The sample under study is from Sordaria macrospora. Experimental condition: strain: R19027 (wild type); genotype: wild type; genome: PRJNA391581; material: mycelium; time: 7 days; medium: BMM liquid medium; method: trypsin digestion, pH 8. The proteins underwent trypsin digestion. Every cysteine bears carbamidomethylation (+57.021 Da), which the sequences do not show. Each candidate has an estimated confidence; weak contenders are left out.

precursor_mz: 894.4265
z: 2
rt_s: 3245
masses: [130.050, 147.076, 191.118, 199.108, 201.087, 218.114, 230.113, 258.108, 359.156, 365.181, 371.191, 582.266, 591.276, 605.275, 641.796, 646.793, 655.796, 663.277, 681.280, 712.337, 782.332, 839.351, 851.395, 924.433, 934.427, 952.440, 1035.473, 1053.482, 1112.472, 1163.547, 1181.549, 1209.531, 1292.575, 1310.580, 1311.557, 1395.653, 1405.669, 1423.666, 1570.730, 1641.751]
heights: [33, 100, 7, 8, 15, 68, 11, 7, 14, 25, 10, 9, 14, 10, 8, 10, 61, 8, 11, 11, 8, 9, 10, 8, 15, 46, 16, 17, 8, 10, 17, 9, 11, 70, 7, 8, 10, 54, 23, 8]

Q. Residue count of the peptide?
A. Residue count: 16.

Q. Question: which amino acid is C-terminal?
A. The residue is glutamine (Q).

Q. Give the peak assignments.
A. 147.076 y1; 218.114 y2; 365.181 y3; 199.108 b2; 681.280 b6; 782.332 b7; 839.351 b8; 952.440 b9; 1053.482 b10; 1181.549 b11; 591.276 b11++; 1310.580 b12; 655.796 b12++; 1423.666 b13; 712.337 b13++; 1570.730 b14; 130.050 y1-NH3; 201.087 y2-NH3; 663.277 b6-H2O; 934.427 b9-H2O; 1035.473 b10-H2O; 582.266 b11-H2O++; 1292.575 b12-H2O; 646.793 b12-H2O++; 1405.669 b13-H2O; 230.113 TQ internal; 258.108 QE internal; 359.156 TQE internal; 371.191 QEI internal

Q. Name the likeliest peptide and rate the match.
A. TPTDEHTGITQEIFAQ
Chance of being right: 0.99

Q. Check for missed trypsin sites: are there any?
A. None.

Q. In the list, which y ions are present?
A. y1, y2 and y3.